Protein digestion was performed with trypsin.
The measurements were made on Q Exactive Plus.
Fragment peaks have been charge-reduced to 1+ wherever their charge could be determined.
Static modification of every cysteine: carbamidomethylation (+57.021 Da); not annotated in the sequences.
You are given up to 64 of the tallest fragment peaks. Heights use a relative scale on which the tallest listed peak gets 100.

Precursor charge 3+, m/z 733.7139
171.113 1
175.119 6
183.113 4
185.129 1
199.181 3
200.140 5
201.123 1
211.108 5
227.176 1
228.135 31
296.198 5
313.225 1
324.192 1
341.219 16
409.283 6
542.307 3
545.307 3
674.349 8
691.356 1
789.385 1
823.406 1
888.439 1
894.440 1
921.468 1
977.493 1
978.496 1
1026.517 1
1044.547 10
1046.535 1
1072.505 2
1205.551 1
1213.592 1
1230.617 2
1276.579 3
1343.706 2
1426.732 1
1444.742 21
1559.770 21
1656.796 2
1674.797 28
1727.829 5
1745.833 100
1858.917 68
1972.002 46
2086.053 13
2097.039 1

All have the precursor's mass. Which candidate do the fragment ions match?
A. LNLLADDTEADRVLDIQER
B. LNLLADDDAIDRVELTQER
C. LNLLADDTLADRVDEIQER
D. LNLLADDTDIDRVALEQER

Final answer: C, LNLLADDTLADRVDEIQER. b and y ion matches: 13 for A, 10 for B, 16 for C and 12 for D.

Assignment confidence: 0.99
Fragment ions: 1745.833 = y15; 1858.917 = y16; 1972.002 = y17; 228.135 = b2; 1674.797 = y14; 1559.770 = y13; 1444.742 = y12; 341.219 = b3; 2086.053 = y18; 1044.547 = y8; 674.349 = y5; 175.119 = y1; 211.108 = b2-NH3; 1727.829 = y15-H2O; 200.140 = a2; 545.307 = y4; 199.181 = LL-CO internal; 1230.617 = y10; 1343.706 = y11; 1656.796 = y14-H2O; 227.176 = LL internal; 324.192 = b3-NH3; 1213.592 = y10-NH3; 977.493 = y17-H2O 2+; 313.225 = a3; 185.129 = LA internal; 888.439 = y7; 1426.732 = y12-H2O